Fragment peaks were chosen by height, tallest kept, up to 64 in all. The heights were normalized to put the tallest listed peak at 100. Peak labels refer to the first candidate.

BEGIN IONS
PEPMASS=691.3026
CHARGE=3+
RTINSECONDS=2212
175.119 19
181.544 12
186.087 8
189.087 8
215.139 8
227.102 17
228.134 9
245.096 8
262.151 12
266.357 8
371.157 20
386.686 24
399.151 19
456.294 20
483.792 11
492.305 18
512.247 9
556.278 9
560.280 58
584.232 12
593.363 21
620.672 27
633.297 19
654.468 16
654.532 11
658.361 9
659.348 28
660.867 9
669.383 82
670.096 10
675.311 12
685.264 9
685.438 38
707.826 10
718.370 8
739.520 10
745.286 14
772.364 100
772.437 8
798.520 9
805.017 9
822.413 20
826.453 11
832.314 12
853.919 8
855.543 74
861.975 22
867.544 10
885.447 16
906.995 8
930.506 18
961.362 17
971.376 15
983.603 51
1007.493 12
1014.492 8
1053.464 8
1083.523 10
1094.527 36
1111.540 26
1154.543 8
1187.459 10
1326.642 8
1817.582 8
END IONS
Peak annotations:
772.364 y6
1094.527 y9-NH3
1111.540 y9
386.686 y6²⁺
175.119 y1
961.362 b9
885.447 y7
675.311 y5
262.151 y2
832.314 b8
1187.459 b11
685.264 b7-H2O
512.247 y4
556.278 y9²⁺
189.087 a2
1014.492 y8
Possible identities:
- SEPM[Oxidation]GNAEEPEIPYSYSR (secure, 99%)
PTMs: oxidation on M4; Molecular formula: C88H130N22O34S; Theoretical neutral mass: 2070.8841 Da; Error: +0.9 ppm; Matched intensity: 28%; Bonds covered: 9 of 17; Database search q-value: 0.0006; Observed mass: 2070.886 Da; Order taken from the database: S1-E8, S15-Y16

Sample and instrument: In terms of species, the sample is from Homo sapiens. The sample: strain: JVM2; material: nuclear protein extract; genotype: BioID2-SOX11 fusion; treatment: doxycycline 0.1 ug/mL and biotin 50 uM; time: 24 h; extract: streptavidin pull-down of biotinylated proteins. The peptides come from proteins digested with trypsin. Instrument: Orbitrap Fusion Lumos, HCD.